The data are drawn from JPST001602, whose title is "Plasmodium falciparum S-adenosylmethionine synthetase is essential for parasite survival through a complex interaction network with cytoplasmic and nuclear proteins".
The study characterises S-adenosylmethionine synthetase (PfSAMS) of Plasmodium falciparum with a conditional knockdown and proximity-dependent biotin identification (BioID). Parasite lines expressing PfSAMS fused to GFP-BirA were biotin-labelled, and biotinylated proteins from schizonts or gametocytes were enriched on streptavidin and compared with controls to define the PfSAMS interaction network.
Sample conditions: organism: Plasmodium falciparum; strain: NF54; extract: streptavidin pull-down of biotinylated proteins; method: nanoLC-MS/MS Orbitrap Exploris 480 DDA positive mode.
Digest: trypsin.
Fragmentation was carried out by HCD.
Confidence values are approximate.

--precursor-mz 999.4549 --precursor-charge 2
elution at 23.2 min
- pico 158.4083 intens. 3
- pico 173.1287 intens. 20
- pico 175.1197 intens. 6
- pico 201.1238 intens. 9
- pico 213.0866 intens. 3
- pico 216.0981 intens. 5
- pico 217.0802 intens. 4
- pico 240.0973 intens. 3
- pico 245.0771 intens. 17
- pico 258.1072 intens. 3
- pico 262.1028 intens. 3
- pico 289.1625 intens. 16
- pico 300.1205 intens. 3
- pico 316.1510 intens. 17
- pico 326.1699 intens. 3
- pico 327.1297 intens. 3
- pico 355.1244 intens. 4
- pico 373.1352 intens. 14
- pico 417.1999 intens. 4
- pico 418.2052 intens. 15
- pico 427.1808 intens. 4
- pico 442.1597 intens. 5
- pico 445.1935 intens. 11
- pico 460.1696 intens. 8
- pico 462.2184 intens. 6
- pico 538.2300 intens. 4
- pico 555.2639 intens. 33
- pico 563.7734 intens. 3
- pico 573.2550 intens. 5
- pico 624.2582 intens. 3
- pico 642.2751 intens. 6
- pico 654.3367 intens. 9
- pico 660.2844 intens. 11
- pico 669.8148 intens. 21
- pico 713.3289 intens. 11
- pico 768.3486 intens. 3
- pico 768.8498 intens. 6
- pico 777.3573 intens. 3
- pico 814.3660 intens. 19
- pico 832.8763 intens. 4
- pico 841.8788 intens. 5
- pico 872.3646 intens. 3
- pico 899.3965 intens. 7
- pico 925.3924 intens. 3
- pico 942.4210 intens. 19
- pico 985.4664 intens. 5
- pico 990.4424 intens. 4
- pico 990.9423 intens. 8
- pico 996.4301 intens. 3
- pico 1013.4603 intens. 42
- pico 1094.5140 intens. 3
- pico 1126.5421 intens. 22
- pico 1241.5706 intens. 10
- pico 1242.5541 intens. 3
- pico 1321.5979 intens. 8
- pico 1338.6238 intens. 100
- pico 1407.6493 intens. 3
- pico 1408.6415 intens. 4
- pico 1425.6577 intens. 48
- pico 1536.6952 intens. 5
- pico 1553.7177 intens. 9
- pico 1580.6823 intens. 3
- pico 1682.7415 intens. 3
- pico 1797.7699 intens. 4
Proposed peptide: SIDEQSPDIAQC[Carbamidomethyl]VHENR
Posterior probability: 99%
Modified residues: carbamidomethylation on C12; Chemical formula: C80H128N26O32S; Monoisotopic mass: 1996.8909 Da; Termini: one end was not made by the enzyme; Residues the ladder does not order: S1-I2
Peak identities: 175.1197 y1, 289.1625 y2, 418.2052 y3, 555.2639 y4, 654.3367 y5, 814.3660 y6, 942.4210 y7, 1013.4603 y8, 1126.5421 y9, 563.7734 y9(2+), 1241.5706 y10, 1338.6238 y11, 669.8148 y11(2+), 1425.6577 y12, 713.3289 y12(2+), 1553.7177 y13, 777.3573 y13(2+), 1682.7415 y14, 841.8788 y14(2+), 1797.7699 y15, 899.3965 y15(2+), 201.1238 b2, 316.1510 b3, 445.1935 b4, 573.2550 b5, 660.2844 b6, 872.3646 b8, 925.3924 y7-NH3, 996.4301 y8-NH3, 1321.5979 y11-NH3, 1407.6493 y12-H2O, 1408.6415 y12-NH3, 1536.6952 y13-NH3, 768.3486 y13-H2O(2+), 768.8498 y13-NH3(2+), 832.8763 y14-H2O(2+), 427.1808 b4-H2O, 642.2751 b6-H2O, 173.1287 a2, 417.1999 a4, 990.4424 prec-H2O(2+), 990.9423 prec-NH3(2+), 213.0866 int. PD, 216.0981 int. QS, 217.0802 int. DE-CO, 240.0973 int. EQ-H2O, 245.0771 int. DE, 258.1072 int. EQ, 300.1205 int. SPD, 326.1699 int. PDI, 355.1244 int. DEQ-H2O, 373.1352 int. DEQ, 460.1696 int. DEQS